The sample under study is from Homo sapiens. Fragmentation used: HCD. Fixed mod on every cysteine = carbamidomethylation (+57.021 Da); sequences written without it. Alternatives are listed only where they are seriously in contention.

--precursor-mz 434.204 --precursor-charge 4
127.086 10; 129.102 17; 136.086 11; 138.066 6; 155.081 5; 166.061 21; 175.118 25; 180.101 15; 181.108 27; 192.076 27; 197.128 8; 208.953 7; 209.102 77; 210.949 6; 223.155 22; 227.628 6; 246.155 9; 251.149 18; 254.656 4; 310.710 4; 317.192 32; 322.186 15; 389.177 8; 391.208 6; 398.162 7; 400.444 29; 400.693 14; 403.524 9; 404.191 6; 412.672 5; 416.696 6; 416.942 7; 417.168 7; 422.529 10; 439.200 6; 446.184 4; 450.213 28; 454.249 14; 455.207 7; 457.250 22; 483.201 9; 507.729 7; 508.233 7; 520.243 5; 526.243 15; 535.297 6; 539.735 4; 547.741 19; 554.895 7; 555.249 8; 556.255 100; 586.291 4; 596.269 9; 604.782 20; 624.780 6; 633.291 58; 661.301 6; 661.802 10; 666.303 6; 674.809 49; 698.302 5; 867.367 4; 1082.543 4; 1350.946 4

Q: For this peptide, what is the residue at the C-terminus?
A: R = arginine.

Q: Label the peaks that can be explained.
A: 556.255 y9^2, 209.102 b2, 633.291 y11^2, 317.192 y3, 450.213 y7^2, 181.108 a2, 175.118 y1, 223.155 internal HI-CO, 604.782 y10^2, 547.741 y9-NH3^2, 251.149 internal HI, 322.186 b3, 526.243 b5, 454.249 y4, 422.529 y11^3, 127.086 internal GP-CO, 596.269 y10-NH3^2, 403.524 y10^3, 246.155 y2, 508.233 b5-H2O, 455.207 internal HIM(+15.99)G, 507.729 y8^2, 624.780 y11-NH3^2, 227.628 y4^2, 155.081 internal GP, 698.302 y12-NH3^2

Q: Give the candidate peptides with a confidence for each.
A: AHIM(+15.99)GPPDRCEHAAR
Match probability: 99%
Alternative assignments: -

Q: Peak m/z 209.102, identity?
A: The peak at m/z 209.102 is assigned to b2, which represents the first 2 residues (AH), charge 1+.

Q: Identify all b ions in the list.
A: b2, b3 and b5.

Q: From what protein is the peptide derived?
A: Far upstream element-binding protein 2 (KHSRP, Q92945), residues 370 to 384.

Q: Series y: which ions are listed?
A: y1, y2, y3, y4, y7, y8, y9, y10 and y11.